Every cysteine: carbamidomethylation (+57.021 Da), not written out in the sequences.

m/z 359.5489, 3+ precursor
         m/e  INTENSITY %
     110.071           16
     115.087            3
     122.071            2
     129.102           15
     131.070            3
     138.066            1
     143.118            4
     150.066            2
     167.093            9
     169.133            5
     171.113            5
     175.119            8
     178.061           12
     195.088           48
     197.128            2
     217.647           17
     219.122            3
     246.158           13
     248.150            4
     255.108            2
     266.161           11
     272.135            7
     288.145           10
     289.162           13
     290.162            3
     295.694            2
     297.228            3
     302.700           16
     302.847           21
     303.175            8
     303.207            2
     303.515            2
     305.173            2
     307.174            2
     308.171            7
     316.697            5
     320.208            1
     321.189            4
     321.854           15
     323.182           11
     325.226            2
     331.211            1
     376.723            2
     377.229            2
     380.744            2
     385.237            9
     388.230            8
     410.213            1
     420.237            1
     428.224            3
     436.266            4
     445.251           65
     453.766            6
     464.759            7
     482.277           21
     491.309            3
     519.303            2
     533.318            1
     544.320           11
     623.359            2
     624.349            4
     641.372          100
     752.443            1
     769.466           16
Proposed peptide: LGHKPVGVNR - very high
Elemental formula: C47H81N17O12 | Calculated mass: 1075.6251 Da | Backbone bonds with an ion: 9 of 9 | Organism: Homo sapiens | Order not fixed by the main ion series: none
Peak assignments: 641.372 y6 | 445.251 y4 | 195.088 internal GH | 302.847 y8(3+) | 482.277 y9(2+) | 110.071 Imm-H | 769.466 y7 | 321.854 y9(3+) | 289.162 y2 | 266.161 internal HK | 544.320 y5 | 323.182 internal GHK | 167.093 internal GH-CO | 385.237 y7(2+) | 388.230 y3 | 175.119 y1 | 272.135 y2-NH3 | 308.171 b3 | 453.766 y8(2+) | 171.113 b2 | 316.697 b6(2+) | 169.133 internal PV-CO | 624.349 y6-NH3 | 143.118 a2 | 436.266 b4 | 321.189 y6(2+) | 428.224 y4-NH3 | 290.162 b3-H2O | 325.226 internal KPV | 376.723 y7-NH3(2+) | 197.128 internal PV | 420.237 internal GHKP | 533.318 b5 | 752.443 y7-NH3

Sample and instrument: The sample material stems from Homo sapiens. Peptides were fragmented with HCD.